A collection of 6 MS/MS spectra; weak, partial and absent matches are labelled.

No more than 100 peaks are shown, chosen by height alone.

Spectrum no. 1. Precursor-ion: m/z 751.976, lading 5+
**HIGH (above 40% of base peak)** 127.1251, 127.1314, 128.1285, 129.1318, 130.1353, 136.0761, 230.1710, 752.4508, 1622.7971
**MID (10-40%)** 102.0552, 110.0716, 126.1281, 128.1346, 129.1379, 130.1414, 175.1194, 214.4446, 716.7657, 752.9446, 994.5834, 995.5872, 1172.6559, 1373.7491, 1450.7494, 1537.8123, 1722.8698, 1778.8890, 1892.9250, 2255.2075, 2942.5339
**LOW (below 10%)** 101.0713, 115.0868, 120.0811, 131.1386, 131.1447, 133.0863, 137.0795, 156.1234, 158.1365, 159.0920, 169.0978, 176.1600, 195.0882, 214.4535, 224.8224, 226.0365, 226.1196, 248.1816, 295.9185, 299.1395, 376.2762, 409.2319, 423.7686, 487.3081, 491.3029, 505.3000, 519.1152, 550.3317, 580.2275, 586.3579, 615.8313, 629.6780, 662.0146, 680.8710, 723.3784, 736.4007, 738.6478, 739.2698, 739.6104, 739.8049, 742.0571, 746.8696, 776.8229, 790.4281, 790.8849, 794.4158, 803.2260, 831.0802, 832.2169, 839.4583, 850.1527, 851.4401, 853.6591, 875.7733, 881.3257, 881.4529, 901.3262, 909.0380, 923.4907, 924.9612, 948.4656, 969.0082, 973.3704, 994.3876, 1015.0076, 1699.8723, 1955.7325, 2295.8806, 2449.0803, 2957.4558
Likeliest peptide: (tmt)-K(tmt)VC(cam)YYYDGDVGNYYYGQGHPMK(tmt)PHR selected as M+1
Posterior probability: 99%
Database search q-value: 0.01
From protein: Histone deacetylase 1 (HDAC1, Q13547)
Marked peaks:
ion	m/z
b9	1622.7971
imm(Y)	136.0761
tag reporter	129.1318
tag reporter	127.1314
tag reporter	128.1285
tag reporter	130.1353
tag reporter	127.1251
tag ion	230.1710
tag reporter	126.1281
tag reporter	130.1414
tag reporter	129.1379
b7	1450.7494
b5	1172.6559
y1	175.1194
y10	1373.7491
imm(H)	110.0716
tag reporter	128.1346
y6	994.5834
y6 M+1	995.5872
b12	1892.9250
b11	1778.8890
b3^2+	423.7686
imm(Y) M+1	137.0795
y3	409.2319
y12	1699.8723
tag reporter	131.1447
b4^2+	505.3000
tag reporter	131.1386
imm(Q)	101.0713
int. GH	195.0882
int. PMK(tmt)	586.3579

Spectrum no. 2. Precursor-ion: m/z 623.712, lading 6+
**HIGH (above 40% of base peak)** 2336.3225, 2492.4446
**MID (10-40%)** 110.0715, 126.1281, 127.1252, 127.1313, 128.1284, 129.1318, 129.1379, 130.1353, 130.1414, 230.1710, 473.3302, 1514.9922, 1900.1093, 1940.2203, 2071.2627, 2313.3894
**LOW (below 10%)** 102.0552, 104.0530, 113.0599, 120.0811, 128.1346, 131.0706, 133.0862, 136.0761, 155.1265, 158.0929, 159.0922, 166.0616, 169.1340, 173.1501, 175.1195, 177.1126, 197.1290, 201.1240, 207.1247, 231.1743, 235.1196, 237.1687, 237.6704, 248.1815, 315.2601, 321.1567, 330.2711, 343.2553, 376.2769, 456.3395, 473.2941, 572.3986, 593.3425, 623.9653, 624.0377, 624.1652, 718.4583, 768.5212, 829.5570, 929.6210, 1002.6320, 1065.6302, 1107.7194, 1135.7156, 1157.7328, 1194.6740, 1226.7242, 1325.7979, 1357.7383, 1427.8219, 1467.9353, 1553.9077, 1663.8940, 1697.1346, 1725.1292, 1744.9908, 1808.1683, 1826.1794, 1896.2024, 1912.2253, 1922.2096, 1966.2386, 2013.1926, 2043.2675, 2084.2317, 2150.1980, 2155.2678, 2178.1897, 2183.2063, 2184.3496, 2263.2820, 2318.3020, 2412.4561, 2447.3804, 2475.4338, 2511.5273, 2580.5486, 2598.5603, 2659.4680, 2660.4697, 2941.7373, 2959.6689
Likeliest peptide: K(tmt)DVK(tmt)LDK(tmt)PLTNMLEVVSHPHPVVPK(tmt)
Posterior probability: 98%
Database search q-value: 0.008
From protein: A-kinase anchor protein 13 (AKAP13, Q12802)
Marked peaks:
ion	m/z
b11	1940.2203
y2	473.3302
tag reporter	129.1318
tag reporter	127.1313
tag reporter	128.1284
tag reporter	126.1281
tag ion	230.1710
tag reporter	127.1252
tag reporter	130.1414
imm(H)	110.0715
tag reporter	129.1379
tag reporter	130.1353
b12	2071.2627
b14	2313.3894
b7	1514.9922
tag reporter	128.1346
y1	376.2769
b6	1157.7328
y5	768.5212
a12	2043.2675
b13	2184.3496
b2	473.2941
a11	1912.2253
b10	1826.1794
b15	2412.4561
b9	1725.1292
y2^2+	237.1687
y3	572.3986
imm(M)	104.0530
b10-H2O	1808.1683
y7	1002.6320
y12	1553.9077
imm(E)	102.0552
b4	929.6210
tag ion M+1	231.1743
b16	2511.5273
b11-H2O	1922.2096
a9	1697.1346
b17	2598.5603
a1	330.2711
y2^2+ M+1	237.6704
y10	1325.7979
y9	1226.7242

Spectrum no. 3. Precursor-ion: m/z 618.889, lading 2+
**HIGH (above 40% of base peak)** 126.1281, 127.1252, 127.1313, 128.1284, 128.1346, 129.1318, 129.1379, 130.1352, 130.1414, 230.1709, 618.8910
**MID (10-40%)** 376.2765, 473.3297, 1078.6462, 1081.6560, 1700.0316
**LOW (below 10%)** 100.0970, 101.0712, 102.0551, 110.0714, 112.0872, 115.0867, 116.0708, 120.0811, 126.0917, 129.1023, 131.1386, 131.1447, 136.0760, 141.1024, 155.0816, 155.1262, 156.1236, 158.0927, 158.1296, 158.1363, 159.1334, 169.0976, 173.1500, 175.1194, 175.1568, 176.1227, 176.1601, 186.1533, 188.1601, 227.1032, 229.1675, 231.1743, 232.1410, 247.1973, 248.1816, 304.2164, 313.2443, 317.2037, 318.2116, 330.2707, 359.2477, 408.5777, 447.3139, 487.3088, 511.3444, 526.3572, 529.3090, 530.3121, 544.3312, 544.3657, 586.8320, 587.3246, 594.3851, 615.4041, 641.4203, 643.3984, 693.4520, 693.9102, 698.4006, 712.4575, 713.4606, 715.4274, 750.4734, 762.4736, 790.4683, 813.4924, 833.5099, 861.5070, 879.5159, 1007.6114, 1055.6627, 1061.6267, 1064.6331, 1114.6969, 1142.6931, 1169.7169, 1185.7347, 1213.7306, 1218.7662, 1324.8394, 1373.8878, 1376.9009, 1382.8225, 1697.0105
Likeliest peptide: K(tmt)EGVFAK(tmt)
Posterior probability: 65%
Alternative assignments: (tmt)-KEGVFAK(tmt), probability 20%
Too few site-determining ions to place the modification firmly.
From protein: Fatty acid synthase (FASN, P49327)
Marked peaks (top candidate):
ion	m/z
tag reporter	127.1313
tag reporter	127.1252
tag reporter	128.1284
tag reporter	129.1318
tag ion	230.1709
tag reporter	126.1281
tag reporter	130.1414
p^2+	618.8910
tag reporter	129.1379
tag reporter	130.1352
tag reporter	128.1346
y1	376.2765
y3	594.3851
b4	643.3984
a4	615.4041
b2	487.3088
y2	447.3139
y5	750.4734
y6	879.5159
b5	790.4683
b6	861.5070
tag ion M+1	231.1743
tag reporter	131.1447
b3	544.3312
tag reporter	131.1386
a5	762.4736
imm(E)	102.0551
imm(F)	120.0811
a1	330.2707
a6	833.5099
y4	693.4520
y1-NH3	359.2477

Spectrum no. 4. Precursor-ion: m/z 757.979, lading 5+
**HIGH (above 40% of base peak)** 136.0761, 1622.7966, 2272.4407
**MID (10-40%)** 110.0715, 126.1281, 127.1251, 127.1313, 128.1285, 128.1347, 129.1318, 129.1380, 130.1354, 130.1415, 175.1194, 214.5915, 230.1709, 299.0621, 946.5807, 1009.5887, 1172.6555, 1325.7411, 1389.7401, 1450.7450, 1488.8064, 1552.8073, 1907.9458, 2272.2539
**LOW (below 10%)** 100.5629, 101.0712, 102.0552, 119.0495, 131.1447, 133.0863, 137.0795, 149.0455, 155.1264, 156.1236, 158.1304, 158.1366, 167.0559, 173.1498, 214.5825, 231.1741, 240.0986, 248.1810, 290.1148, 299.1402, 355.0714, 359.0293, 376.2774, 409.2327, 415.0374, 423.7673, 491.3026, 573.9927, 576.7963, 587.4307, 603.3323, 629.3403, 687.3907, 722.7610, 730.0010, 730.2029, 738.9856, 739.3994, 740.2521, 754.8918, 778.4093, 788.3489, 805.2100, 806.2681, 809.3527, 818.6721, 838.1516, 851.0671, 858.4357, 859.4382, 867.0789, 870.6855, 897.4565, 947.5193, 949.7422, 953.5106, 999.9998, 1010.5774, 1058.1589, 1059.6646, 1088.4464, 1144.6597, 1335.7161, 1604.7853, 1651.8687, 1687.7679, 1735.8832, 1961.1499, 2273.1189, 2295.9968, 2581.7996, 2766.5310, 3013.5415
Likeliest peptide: (tmt)-K(tmt)VC(cam)YYYDGDIGNYYYGQGHPM(ox)K(tmt)PHR selected as M+1
Posterior probability: 95%
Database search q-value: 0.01
From protein: Histone deacetylase 2 (HDAC2, Q92769)
Marked peaks:
ion	m/z
b9	1622.7966
imm(Y)	136.0761
tag reporter	129.1318
tag ion	230.1709
y11-CH4SO	1488.8064
tag reporter	127.1251
tag reporter	128.1285
tag reporter	126.1281
b7	1450.7450
tag reporter	129.1380
tag reporter	127.1313
tag reporter	130.1415
tag reporter	130.1354
y10-CH4SO	1325.7411
b5	1172.6555
y10	1389.7401
tag reporter	128.1347
y6-CH4SO	946.5807
y11	1552.8073
y1	175.1194
b4	1009.5887
imm(H)	110.0715
b6	1335.7161
y12-CH4SO	1651.8687
b10	1735.8832
a5	1144.6597
b9-H2O	1604.7853
b3^2+	423.7673
b10-H2O^2+	859.4382
imm(Y) M+1	137.0795
y3	409.2327
tag reporter	131.1447
tag ion M+1	231.1741
y12^2+	858.4357
imm(Q)	101.0712
y6	1010.5774
b1	587.4307

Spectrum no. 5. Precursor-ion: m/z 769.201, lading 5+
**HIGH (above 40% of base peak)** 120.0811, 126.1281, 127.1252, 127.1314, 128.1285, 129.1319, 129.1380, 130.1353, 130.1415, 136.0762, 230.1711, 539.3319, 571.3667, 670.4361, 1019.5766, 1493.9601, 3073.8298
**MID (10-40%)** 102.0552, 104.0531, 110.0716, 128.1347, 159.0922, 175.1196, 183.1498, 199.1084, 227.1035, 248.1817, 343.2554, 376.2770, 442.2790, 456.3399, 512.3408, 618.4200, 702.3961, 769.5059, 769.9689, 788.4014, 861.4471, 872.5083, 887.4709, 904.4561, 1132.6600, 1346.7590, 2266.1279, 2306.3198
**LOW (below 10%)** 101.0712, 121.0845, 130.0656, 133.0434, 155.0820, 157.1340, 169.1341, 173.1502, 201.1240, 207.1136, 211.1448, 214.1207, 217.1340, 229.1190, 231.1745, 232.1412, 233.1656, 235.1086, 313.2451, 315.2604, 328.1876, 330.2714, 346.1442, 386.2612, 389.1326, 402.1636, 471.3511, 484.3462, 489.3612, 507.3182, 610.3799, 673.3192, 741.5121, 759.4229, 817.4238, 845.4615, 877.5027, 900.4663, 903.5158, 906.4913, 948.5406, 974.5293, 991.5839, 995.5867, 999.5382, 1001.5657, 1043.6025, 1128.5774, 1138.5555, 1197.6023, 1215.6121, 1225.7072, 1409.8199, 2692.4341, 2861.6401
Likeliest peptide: FLK(tmt)SGDAAIVDMVPGK(tmt)PMC(cam)VESFSDYPPLGR
Posterior probability: 99%
Marked peaks:
ion	m/z
tag ion	230.1711
imm(F)	120.0811
y5	539.3319
tag reporter	129.1319
tag reporter	127.1314
tag reporter	128.1285
imm(Y)	136.0762
tag reporter	127.1252
tag reporter	126.1281
tag reporter	129.1380
tag reporter	130.1415
tag reporter	130.1353
b8	1019.5766
y6	702.3961
tag reporter	128.1347
int. PGK(tmt)	512.3408
y1	175.1196
y4	442.2790
b11	1346.7590
y18	2266.1279
y8	904.4561
b9	1132.6600
imm(M)	104.0531
imm(E)	102.0552
b3	618.4200
b6	877.5027
imm(C(cam))	133.0434
int. PMC(cam)	389.1326
a8	991.5839
b8-H2O	1001.5657
y7	817.4238
b7	948.5406
tag ion M+1	231.1745
y2	232.1412
int. IVD	328.1876
int. PGK(tmt)PMC(cam)	900.4663
a2	233.1656
imm(F) M+1	121.0845
y10	1138.5555
int. VDM	346.1442

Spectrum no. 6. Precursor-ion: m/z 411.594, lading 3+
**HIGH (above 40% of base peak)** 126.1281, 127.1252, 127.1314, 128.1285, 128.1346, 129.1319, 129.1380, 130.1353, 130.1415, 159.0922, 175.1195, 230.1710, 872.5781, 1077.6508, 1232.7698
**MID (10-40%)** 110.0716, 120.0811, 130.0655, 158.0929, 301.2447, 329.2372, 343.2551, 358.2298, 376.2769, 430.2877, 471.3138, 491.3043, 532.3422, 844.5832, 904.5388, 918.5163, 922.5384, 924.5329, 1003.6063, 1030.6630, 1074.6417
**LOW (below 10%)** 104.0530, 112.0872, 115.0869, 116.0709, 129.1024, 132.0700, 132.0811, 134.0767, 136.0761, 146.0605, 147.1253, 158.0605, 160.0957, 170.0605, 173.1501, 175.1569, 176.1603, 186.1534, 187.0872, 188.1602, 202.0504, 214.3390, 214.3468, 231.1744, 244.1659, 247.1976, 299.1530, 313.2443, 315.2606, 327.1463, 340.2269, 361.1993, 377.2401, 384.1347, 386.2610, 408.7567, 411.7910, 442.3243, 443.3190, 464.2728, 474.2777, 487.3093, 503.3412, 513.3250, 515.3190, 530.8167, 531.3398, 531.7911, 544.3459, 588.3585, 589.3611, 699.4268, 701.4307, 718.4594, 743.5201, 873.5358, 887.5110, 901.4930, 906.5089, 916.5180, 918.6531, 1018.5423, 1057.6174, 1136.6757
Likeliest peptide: (tmt)-LSTLPDK(tmt) selected as M+1
Posterior probability: 85%
Alternative assignments: other, probability 15%
From protein: Unconventional prefoldin RPB5 interactor 1 (URI1, O94763)
Marked peaks:
ion	m/z
tag ion	230.1710
tag reporter	129.1319
tag reporter	127.1314
tag reporter	126.1281
tag reporter	128.1285
tag reporter	127.1252
tag reporter	129.1380
tag reporter	130.1415
tag reporter	130.1353
tag reporter	128.1346
y1	376.2769
y2	491.3043
b1	343.2551
b2	430.2877
b3 M+1	532.3422
y3	588.3585
tag ion M+1	231.1744
y2-NH3	474.2777
b3-H2O	513.3250
a3	503.3412
b3	531.3398
a1	315.2606
y3 M+1	589.3611

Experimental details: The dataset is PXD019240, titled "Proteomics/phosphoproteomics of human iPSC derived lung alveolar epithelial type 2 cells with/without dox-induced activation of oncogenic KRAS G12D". Organism: Homo sapiens. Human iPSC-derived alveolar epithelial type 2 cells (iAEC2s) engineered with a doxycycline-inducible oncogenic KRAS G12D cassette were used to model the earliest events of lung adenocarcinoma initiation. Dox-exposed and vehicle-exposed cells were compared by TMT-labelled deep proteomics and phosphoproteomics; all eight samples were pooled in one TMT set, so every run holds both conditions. The proteins had been digested by trypsin. MS used: Q Exactive HF-X. The peak lists were processed by MaxQuant, which moves fragments of known charge to their 1+ m/z.